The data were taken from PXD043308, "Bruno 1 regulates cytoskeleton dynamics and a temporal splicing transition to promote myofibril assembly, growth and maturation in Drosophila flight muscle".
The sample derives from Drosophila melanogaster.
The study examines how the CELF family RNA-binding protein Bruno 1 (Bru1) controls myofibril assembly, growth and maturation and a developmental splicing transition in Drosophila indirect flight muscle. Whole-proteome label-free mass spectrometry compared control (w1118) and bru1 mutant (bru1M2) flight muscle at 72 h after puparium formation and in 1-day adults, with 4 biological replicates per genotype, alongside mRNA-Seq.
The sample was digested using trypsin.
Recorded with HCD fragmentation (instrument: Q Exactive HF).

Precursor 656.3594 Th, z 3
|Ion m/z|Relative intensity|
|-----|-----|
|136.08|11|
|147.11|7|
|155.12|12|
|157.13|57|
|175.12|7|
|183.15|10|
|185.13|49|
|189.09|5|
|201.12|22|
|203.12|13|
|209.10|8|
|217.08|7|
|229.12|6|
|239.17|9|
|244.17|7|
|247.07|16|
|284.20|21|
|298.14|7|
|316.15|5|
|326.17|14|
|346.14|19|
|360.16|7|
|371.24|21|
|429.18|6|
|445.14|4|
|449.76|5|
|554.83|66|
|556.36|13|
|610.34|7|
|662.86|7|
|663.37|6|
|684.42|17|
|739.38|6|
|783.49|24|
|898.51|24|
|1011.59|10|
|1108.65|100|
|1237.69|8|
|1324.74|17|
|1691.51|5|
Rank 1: ALVMDISEPLDVQK(+57.02)PVR
Confidence in the match: 90%
Modifications: carbamidomethylation on K14; Chemical formula: C86H147N23O27S; Error: +0.3 ppm; Explained intensity: 82%; Cleavages seen: 12 of 16; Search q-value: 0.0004; Protein match: Stretchin-Mlck, isoform R (Strn-Mlck, A1ZA73)
Interpreted peaks:
ion	m/z
y1	175.12
y3	371.24
y4	556.36
y5	684.42
y6	783.49
y7	898.51
y7++	449.76
y8	1011.59
y9	1108.65
y9++	554.83
y10	1237.69
y11++	662.86
b2	185.13
b3	284.20
y10-H2O++	610.34
a2	157.13
internal SE-CO	189.09
internal IS	201.12
internal SE	217.08
internal DI	229.12
internal MD	247.07
internal DIS-H2O	298.14
internal DIS	316.15
internal PLD	326.17
internal VMD	346.14
internal MDI	360.16